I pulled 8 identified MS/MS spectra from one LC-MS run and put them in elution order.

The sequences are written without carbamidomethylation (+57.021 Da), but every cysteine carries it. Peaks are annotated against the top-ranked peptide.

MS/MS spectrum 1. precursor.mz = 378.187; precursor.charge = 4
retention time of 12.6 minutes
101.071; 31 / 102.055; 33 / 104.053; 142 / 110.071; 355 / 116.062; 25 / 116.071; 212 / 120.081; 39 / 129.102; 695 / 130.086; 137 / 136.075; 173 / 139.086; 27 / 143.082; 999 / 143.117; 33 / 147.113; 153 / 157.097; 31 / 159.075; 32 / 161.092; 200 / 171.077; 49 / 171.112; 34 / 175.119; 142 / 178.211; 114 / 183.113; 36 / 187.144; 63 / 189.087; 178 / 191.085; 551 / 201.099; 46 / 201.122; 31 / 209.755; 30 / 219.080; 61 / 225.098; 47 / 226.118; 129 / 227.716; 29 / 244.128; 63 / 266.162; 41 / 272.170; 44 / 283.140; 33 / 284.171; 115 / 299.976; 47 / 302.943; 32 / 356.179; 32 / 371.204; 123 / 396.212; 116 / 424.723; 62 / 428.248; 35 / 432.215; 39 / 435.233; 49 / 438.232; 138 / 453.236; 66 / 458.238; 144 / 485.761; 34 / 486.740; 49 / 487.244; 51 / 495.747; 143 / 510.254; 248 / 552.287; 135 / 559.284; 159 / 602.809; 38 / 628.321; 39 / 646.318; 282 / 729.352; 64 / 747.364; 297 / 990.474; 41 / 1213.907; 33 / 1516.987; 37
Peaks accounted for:
104.053 → imm(M)
110.071 → imm(H)
129.102 → y1-H2O
130.086 → y1-NH3
147.113 → y1
161.092 → ST-CO internal
171.077 → ST-H2O internal
189.087 → ST internal
191.085 → a2
219.080 → b2
225.098 → SH internal
244.128 → DK internal
266.162 → y2-H2O
284.171 → y2
371.204 → y3
432.215 → DKTS internal
438.232 → y8^2+
458.238 → y4
486.740 → y9-H2O^2+
487.244 → y9-H2O^2+ M+1
495.747 → y9^2+
552.287 → y10^2+
559.284 → y5
602.809 → y11^2+
646.318 → y6
729.352 → y7-H2O
747.364 → y7
990.474 → y9
Call: SMSTLDKTSTSSHK (0.99)
Formula: C60H104N18O25S
Monoisotopic mass: 1508.7141 Da
Backbone bonds with an ion: 12 of 13
Observed mass: 1508.719 Da

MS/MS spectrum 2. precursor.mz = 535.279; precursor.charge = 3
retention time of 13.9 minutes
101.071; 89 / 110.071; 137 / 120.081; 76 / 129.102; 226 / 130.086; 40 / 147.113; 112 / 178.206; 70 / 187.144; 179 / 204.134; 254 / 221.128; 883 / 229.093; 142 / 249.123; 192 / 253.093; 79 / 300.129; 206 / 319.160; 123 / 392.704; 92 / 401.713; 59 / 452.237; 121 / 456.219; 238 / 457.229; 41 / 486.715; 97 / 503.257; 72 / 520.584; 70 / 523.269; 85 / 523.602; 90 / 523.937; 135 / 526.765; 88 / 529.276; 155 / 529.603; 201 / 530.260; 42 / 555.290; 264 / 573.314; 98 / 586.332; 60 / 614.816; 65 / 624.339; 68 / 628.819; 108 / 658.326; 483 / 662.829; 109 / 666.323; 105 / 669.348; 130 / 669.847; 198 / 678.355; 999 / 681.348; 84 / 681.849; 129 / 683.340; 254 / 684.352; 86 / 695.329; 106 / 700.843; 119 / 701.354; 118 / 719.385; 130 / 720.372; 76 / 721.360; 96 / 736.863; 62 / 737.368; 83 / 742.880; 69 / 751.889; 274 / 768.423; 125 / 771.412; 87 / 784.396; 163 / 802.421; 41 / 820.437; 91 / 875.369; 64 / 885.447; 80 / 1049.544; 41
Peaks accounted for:
101.071 → imm(Q)
110.071 → imm(H)
120.081 → imm(F)
129.102 → y1-H2O
130.086 → y1-NH3
147.113 → y1
204.134 → y2
221.128 → a2
249.123 → b2
253.093 → HD internal
319.160 → y3
392.704 → y7^2+
401.713 → b7-H2O^2+
452.237 → b8-H2O^2+
456.219 → y4
457.229 → y4 M+1
529.276 → parent-H2O^3+
529.603 → parent-NH3^3+
555.290 → y5
573.314 → b5-H2O
628.819 → y11^2+
666.323 → y6-NH3
669.348 → y12-H2O^2+
669.847 → y12-NH3^2+
678.355 → y12^2+
683.340 → y6
684.352 → y6 M+1
700.843 → b12^2+
701.354 → b12^2+ M+1
719.385 → b6
742.880 → y13-H2O^2+
751.889 → y13^2+
784.396 → y7
802.421 → b7-H2O
820.437 → b7
885.447 → y8
1049.544 → b9
Call: TFVRSQTTQVHDGK (0.99)
Formula: C68H110N22O23
Monoisotopic mass: 1602.8114 Da
Backbone bonds with an ion: 11 of 13
Observed mass: 1602.815 Da

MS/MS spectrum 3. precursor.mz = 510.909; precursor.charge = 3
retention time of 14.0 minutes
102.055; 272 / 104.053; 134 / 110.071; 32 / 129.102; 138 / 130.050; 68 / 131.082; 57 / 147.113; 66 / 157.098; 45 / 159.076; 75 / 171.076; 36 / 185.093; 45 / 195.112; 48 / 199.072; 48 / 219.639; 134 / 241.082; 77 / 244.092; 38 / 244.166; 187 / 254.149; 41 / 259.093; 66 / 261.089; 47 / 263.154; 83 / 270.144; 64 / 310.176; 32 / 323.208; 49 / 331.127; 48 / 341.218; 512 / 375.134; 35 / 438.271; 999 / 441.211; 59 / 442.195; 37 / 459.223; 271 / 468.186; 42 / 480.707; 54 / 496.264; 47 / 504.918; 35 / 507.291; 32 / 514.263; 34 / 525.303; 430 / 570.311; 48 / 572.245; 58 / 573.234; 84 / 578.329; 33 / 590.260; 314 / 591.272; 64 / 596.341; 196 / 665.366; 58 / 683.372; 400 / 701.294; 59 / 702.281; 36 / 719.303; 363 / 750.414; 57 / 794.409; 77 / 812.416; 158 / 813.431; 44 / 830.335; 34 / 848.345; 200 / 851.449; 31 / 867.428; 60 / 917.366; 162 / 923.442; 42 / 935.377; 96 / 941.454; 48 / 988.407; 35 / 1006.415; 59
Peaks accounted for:
102.055 → imm(E)
104.053 → imm(M)
129.102 → y1-H2O
131.082 → SA-CO internal
147.113 → y1
157.098 → SP-CO internal
159.076 → SA internal
185.093 → SP internal
195.112 → PP internal
219.639 → y4^2+
241.082 → EE-H2O internal
244.092 → NE internal
244.166 → y2
254.149 → y5-H2O^2+
259.093 → EE internal
261.089 → EM internal
263.154 → y5^2+
323.208 → y3-H2O
331.127 → SNE internal
341.218 → y3
375.134 → NEM internal
438.271 → y4
441.211 → b4-H2O
442.195 → b4-NH3
459.223 → b4
507.291 → y5-H2O
525.303 → y5
572.245 → b5-H2O
573.234 → b5-NH3
578.329 → y6-H2O
590.260 → b5
591.272 → b5 M+1
596.341 → y6
665.366 → y7-H2O
683.372 → y7
701.294 → b6-H2O
702.281 → b6-NH3
719.303 → b6
794.409 → y8-H2O
812.416 → y8
813.431 → y8 M+1
830.335 → b7-H2O
848.345 → b7
917.366 → b8-H2O
923.442 → y9-H2O
935.377 → b8
941.454 → y9
988.407 → b9-H2O
1006.415 → b9
Call: KSNEMEESASPPPK (0.99)
Formula: C63H103N17O25S
Monoisotopic mass: 1529.7032 Da
Backbone bonds with an ion: 10 of 13
Observed mass: 1529.705 Da

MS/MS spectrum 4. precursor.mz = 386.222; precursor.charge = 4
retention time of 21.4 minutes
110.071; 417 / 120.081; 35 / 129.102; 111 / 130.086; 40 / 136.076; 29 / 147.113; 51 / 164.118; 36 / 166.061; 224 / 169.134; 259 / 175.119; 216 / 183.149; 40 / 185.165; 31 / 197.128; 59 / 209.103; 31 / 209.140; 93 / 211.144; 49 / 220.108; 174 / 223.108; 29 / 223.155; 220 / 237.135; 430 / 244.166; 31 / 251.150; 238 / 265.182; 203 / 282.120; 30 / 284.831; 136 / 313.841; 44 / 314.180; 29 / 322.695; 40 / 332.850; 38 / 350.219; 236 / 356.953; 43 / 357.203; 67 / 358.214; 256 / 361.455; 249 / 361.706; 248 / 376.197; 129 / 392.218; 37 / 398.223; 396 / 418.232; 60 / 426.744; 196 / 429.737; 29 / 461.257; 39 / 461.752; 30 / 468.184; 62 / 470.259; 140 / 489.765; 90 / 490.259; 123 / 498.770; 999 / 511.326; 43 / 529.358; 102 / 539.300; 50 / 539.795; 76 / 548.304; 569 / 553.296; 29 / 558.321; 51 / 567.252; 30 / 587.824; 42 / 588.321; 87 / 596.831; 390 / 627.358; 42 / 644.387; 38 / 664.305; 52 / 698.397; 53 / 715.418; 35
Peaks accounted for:
110.071 → imm(H)
169.134 → PV-CO internal
175.119 → y1
183.149 → LP-CO internal
197.128 → PV internal
209.103 → HA internal
209.140 → a2
211.144 → LP internal
223.155 → HL-CO internal
237.135 → b2
251.150 → HL internal
265.182 → y4^2+
282.120 → GSH internal
284.831 → y7^3+
313.841 → y8^3+
314.180 → y5-NH3^2+
322.695 → y5^2+
332.850 → y9^3+
350.219 → b3
358.214 → y6^2+
361.455 → y13^4+
361.706 → y13^4+ M+1
398.223 → y11^3+
418.232 → y7-NH3^2+
426.744 → y7^2+
461.257 → y8-H2O^2+
461.752 → y8-H2O^2+ M+1
470.259 → y8^2+
489.765 → y9-H2O^2+
490.259 → y9-NH3^2+
498.770 → y9^2+
529.358 → y4
539.300 → y10-H2O^2+
539.795 → y10-NH3^2+
548.304 → y10^2+
587.824 → y11-H2O^2+
588.321 → y11-NH3^2+
596.831 → y11^2+
627.358 → y5-NH3
644.387 → y5
698.397 → y6-NH3
715.418 → y6
Call: VHLPVGSHADVVRR (0.99)
Formula: C67H112N24O18
Monoisotopic mass: 1540.8586 Da
Backbone bonds with an ion: 11 of 13
Observed mass: 1540.859 Da

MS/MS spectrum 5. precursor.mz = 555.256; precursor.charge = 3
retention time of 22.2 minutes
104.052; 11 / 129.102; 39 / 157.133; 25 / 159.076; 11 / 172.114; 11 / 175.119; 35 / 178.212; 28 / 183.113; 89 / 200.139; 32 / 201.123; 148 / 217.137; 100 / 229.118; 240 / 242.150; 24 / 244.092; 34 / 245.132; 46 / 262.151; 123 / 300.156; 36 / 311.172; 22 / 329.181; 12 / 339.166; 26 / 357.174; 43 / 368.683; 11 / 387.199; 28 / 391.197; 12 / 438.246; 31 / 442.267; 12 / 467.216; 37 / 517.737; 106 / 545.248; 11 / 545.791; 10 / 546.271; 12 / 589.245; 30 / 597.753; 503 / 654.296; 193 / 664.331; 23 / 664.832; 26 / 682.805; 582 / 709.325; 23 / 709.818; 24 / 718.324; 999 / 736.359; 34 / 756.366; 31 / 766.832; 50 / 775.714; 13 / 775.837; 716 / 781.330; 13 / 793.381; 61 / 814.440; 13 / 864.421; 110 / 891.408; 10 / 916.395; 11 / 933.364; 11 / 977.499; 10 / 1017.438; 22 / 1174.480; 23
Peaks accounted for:
175.119 → y1
201.123 → a2
229.118 → b2
242.150 → AGL internal
244.092 → DAG internal
262.151 → y2
300.156 → b3
329.181 → a4
339.166 → b4-H2O
357.174 → b4
387.199 → y6^2+
391.197 → y3
467.216 → y7^2+
517.737 → y8^2+
589.245 → y9-NH3^2+
597.753 → y9^2+
654.296 → y10^2+
682.805 → y11^2+
709.325 → y12-H2O^2+
709.818 → y12-NH3^2+
718.324 → y12^2+
756.366 → y6-NH3
766.832 → y13-H2O^2+
775.837 → y13^2+
916.395 → y7-NH3
1017.438 → y8-NH3
Call: LDAGLCTCPREESR (0.99)
Formula: C65H110N22O25S2
Monoisotopic mass: 1662.7454 Da
Backbone bonds with an ion: 11 of 13
Observed mass: 1662.746 Da

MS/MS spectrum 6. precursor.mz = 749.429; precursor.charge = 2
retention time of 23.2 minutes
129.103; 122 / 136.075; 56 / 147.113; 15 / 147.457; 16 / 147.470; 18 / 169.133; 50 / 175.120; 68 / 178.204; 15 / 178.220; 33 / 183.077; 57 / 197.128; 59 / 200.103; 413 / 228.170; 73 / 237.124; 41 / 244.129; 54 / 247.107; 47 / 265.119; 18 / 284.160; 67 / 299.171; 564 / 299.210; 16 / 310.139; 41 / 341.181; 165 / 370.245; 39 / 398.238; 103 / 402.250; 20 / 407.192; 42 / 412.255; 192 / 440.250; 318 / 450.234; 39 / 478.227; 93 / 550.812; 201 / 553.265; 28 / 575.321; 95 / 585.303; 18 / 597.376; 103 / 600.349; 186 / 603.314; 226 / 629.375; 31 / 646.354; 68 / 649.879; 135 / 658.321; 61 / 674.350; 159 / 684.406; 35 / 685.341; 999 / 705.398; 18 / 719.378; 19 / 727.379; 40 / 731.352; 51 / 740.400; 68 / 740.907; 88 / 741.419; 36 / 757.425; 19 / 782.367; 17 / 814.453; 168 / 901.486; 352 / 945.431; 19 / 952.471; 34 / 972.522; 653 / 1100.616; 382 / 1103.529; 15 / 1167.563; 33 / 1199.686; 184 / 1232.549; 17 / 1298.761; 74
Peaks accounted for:
175.120 → y1
183.077 → b2-NH3
200.103 → b2
228.170 → VK internal
299.171 → b3
299.210 → VKA internal
370.245 → a4
398.238 → b4
402.250 → y3
550.812 → y10^2+
597.376 → b6
600.349 → y11^2+
629.375 → y5
649.879 → y12^2+
684.406 → b7
705.398 → y13-NH3^2+
740.907 → parent-NH3^2+
741.419 → b8
757.425 → y6
814.453 → y7
901.486 → y8
972.522 → y9
1100.616 → y10
1199.686 → y11
1298.761 → y12
Call: AQVVKASGQNLNLR (0.99)
Formula: C63H112N22O20
Monoisotopic mass: 1496.8423 Da
Backbone bonds with an ion: 10 of 13
Observed mass: 1496.843 Da

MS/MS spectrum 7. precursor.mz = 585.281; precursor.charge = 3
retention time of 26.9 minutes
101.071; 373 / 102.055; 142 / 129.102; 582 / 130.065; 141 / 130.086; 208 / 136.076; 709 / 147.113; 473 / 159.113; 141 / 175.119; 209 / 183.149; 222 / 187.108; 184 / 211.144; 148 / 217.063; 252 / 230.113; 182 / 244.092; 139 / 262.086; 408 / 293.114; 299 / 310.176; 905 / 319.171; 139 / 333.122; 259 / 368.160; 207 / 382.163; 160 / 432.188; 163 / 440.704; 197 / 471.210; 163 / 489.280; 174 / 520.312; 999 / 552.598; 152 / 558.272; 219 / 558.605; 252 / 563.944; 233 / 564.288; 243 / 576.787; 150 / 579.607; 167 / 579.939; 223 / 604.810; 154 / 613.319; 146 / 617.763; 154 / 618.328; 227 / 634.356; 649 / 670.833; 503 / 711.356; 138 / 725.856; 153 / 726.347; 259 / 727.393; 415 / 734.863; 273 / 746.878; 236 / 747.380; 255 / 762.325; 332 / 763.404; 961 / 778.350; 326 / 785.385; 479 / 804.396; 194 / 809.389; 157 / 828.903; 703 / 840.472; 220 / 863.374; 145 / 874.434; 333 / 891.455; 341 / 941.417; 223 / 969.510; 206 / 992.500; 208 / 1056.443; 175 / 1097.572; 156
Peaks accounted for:
101.071 → imm(Q)
102.055 → imm(E)
129.102 → y1-H2O
130.086 → y1-NH3
136.076 → imm(Y)
147.113 → y1
183.149 → PI-CO internal
211.144 → PI internal
230.113 → TQ internal
244.092 → EN internal
262.086 → b2
310.176 → y2
333.122 → b3
432.188 → b7^2+
520.312 → y4
563.944 → parent-CH4SO^3+
564.288 → parent-CH4SO^3+ M+1
579.607 → parent-NH3^3+
579.939 → parent-NH3^3+ M+1
617.763 → b10^2+
634.356 → y5
711.356 → y11^2+
746.878 → y12^2+
747.380 → y12^2+ M+1
762.325 → b6
763.404 → y6
863.374 → b7
874.434 → y7-NH3
891.455 → y7
992.500 → y8
Call: M(+15.99)NAKWDTQENPIYK (0.99)
Formula: C77H116N20O25S
Monoisotopic mass: 1752.8141 Da
Backbone bonds with an ion: 9 of 13
Observed mass: 1752.821 Da
Another precursor seems to contribute: VSTQDQQEIYNFKR, 3+, precursor 585.96. Ions: y1 175.119, b2 187.108, y5 727.393, y6 840.472, y7 969.510, y8 1097.572

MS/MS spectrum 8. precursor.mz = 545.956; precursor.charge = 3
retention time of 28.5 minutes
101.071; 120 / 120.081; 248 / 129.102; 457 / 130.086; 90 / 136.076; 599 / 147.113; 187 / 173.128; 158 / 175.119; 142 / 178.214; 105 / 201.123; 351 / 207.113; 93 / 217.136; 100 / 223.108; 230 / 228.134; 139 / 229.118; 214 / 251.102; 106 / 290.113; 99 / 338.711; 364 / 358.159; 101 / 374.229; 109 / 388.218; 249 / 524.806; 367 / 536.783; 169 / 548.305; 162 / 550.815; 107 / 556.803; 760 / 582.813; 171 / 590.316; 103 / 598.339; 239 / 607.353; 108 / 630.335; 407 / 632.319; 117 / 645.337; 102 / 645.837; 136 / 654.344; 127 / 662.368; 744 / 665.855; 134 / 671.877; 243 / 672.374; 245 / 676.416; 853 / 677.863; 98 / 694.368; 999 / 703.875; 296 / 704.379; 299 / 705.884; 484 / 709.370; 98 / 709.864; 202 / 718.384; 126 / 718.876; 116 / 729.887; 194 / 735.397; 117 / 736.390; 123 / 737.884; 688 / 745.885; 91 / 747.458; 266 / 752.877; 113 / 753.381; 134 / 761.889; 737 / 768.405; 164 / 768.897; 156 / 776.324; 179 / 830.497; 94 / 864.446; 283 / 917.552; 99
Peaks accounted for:
101.071 → imm(Q)
129.102 → y1-H2O
130.086 → y1-NH3
136.076 → imm(Y)
147.113 → y1
173.128 → a2
201.123 → b2
338.711 → y5^2+
374.229 → y6^2+
590.316 → y10^2+
645.337 → y11-H2O^2+
645.837 → y11-NH3^2+
654.344 → y11^2+
676.416 → y5
709.370 → y12-H2O^2+
709.864 → y12-NH3^2+
729.887 → y13-CH4SO^2+
747.458 → y6
752.877 → y13-H2O^2+
753.381 → y13-NH3^2+
761.889 → y13^2+
776.324 → b7
917.552 → y8
Call: ISQQM(+15.99)DGLAPYRLK (0.99)
Formula: C71H118N20O22S
Monoisotopic mass: 1634.8450 Da
Backbone bonds with an ion: 9 of 13
Observed mass: 1634.846 Da

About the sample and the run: Note that the data were acquired on Orbitrap Fusion ETD with HCD fragmentation. The peptides are synthetic standards.